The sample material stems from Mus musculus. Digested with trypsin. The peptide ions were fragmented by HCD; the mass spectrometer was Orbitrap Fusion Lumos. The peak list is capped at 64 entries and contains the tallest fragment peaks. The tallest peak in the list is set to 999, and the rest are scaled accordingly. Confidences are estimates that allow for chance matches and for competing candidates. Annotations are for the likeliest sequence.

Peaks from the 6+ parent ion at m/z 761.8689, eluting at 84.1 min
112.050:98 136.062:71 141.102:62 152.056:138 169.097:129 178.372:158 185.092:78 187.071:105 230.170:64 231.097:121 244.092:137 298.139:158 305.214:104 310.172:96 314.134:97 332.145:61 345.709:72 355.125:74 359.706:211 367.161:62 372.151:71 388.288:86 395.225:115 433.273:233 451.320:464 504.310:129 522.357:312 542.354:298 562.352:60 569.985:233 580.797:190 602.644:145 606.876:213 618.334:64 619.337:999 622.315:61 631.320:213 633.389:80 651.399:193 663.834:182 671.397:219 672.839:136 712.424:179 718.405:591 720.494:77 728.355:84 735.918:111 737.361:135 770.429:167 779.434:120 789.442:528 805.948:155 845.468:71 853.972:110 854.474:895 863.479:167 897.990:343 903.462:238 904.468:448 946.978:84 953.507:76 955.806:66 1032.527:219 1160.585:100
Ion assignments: 451.320 -> y1 +K(+304.21); 522.357 -> y2 +A; 651.399 -> y3 +E; 542.354 -> y4++ +K(+304.21); 606.876 -> y5++ +E; 671.397 -> y6++ +E; 735.918 -> y7++ +E; 903.462 -> y10++ +PAS(+79.97); 602.644 -> y10+++; 946.978 -> y11++ +S; 433.273 -> b1 +(+304.21)-Q; 504.310 -> b2 +A; 619.337 -> b3 +D; 718.405 -> b4 +V; 789.442 -> b5 +A; 904.468 -> b6 +D; 1032.527 -> b7 +Q; 1160.585 -> b8 +Q; 633.389 -> y3-H2O; 770.429 -> y8-H3PO4++; 805.948 -> y9-H3PO4++; 854.474 -> y10-H3PO4++; 897.990 -> y11-H3PO4++; 141.102 -> internal PA-CO; 169.097 -> internal PA; 185.092 -> internal SP; 187.071 -> internal AD; 231.097 -> internal TE; 244.092 -> internal DQ; 298.139 -> internal PAE; 314.134 -> internal TTE-H2O; 332.145 -> internal TTE; 372.151 -> internal DQQ; 562.352 -> internal EK(+304.21); 305.214 -> tag ion
Putative peptide: (+304.21)-QADVADQQTTELPAENGETENQSPAS(+79.97)EEEK(+304.21)EAK(+304.21) (confidence 90%)
PTMs: a TMTpro tag on the N-terminus, phosphorylation on S26, a TMTpro tag on K30 and a TMTpro tag on K33
Monoisotopic mass: 4565.1752 Da
Matched intensity: 71%
Bond coverage: 17 of 32
Measured neutral mass: 4565.170 Da
Residues whose order the peaks leave open: T9-Q22, P24-S26